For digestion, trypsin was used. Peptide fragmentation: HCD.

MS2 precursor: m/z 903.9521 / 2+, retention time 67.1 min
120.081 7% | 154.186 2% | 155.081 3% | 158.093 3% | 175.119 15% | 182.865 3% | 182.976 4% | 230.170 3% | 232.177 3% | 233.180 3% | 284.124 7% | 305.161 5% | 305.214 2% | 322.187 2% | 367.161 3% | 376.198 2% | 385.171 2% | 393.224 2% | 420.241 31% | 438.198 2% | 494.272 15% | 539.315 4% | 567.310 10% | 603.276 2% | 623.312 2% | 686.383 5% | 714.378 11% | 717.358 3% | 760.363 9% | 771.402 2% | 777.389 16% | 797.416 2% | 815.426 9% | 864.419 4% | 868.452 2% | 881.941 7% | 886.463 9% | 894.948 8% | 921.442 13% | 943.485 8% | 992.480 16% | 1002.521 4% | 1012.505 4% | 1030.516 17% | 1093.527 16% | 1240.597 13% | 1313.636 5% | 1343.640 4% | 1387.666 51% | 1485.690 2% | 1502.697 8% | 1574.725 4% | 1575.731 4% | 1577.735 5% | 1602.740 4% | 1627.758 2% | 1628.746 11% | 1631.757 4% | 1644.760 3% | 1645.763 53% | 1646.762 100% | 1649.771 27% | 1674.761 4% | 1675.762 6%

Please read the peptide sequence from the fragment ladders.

At charge 2+, a precursor m/z of 903.9521 gives a neutral mass of 1805.890 Da.

y ions: C-terminus first, starting mass water plus a proton (19.018):
y1 175.119: +156.101 = R
y2 322.187: +147.068 = F
y3 393.224: +71.037 = A
y4 494.272: +101.048 = T
y5 623.312: +129.040 = E
y7 777.389: +154.077 = perhaps G + P (order unknown)
y8 864.419: +87.030 = S
y9 921.442: +57.023 = G
y10 992.480: +71.038 = A
y11 1093.527: +101.047 = T
y12 1240.597: +147.070 = F
y13 1387.666: +147.069 = F
Subtract the last y ion from the whole peptide (MH+): 419.23 = D with the terminal +304.21

b series, N-terminal residue first, counted from a proton (1.007):
b1 420.241: +419.234 = D with the terminal +304.21
b2 567.310: +147.069 = F
b3 714.378: +147.068 = F
b4 815.426: +101.048 = T
b5 886.463: +71.037 = A
b6 943.485: +57.022 = G
b7 1030.516: +87.031 = S
b ion 1313.636: +283.120 = perhaps P + W (order unknown)

These steps get as far as [TMTpro]-DFFTAGS<gap 154.077>ETAFR, leaving the gaps open.

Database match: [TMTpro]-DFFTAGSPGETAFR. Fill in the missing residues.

PG accounts for the 154.077 gap (calc. 154.074).
The whole peptide comes to 1805.891 Da, against 1805.890 measured.

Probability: 99%
Explained peaks:
120.081,imm F
155.081,int(PG)
158.093,y1-17
175.119,y1
284.124,int(PGE)
305.161,y2-17
305.214,intact tag
322.187,y2
376.198,y3-17
385.171,int(PGET)
393.224,y3
420.241,b1
494.272,y4
539.315,a2
567.310,b2
603.276,int(PGETAF)
623.312,y5
686.383,a3
714.378,b3
760.363,y7-17
777.389,y7
797.416,b4-18
815.426,b4
864.419,y8
868.452,b5-18
886.463,b5
894.948,precursor-18(2+)
921.442,y9
943.485,b6
992.480,y10
1002.521,a7
1012.505,b7-18
1030.516,b7
1093.527,y11
1240.597,y12
1313.636,b10
1387.666,y13